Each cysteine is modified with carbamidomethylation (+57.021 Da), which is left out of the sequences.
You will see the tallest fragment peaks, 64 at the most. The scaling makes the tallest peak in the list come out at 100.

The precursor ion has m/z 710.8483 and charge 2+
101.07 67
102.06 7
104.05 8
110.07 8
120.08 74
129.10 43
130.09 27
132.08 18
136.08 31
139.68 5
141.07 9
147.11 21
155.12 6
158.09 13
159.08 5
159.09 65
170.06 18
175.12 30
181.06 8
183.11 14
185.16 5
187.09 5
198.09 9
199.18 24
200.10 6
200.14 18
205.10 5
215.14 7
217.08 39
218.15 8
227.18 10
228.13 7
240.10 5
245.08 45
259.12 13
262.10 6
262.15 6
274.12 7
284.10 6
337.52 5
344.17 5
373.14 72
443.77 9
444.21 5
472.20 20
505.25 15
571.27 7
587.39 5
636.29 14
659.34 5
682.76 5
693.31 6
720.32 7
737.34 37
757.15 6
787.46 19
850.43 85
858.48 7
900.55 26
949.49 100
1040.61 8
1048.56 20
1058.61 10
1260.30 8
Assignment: DEQVVLTMGSWR (firm)
PTMs: none | Precursor mass error: +0.3 ppm | Matched intensity: 57% | Source protein: Probable sugar-binding periplasmic protein (FUT82_15225, A0A0B7GUY2) | Position in protein: 29-40 | Neutral mass: 1419.682 Da | Order not fixed by the main ion series: D1-E2, G9-W11
Peak assignments:
m/z 101.07: Q immonium
m/z 102.06: E immonium
m/z 104.05: M immonium
m/z 158.09: y1-NH3
m/z 159.09: W immonium
m/z 175.12: y1
m/z 200.14: int QV-CO
m/z 215.14: int LT
m/z 217.08: a2
m/z 228.13: int QV
m/z 245.08: b2
m/z 274.12: int SW
m/z 344.17: y2-NH3
m/z 373.14: b3
m/z 444.21: a4
m/z 472.20: b4
m/z 505.25: y4
m/z 571.27: b5
m/z 636.29: y5
m/z 737.34: y6
m/z 850.43: y7
m/z 949.49: y8
m/z 1048.56: y9

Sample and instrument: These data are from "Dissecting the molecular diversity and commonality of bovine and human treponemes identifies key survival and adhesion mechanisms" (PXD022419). Experimental condition: material: cell pellet. For digestion, trypsin was used. Which instrument? Q Exactive.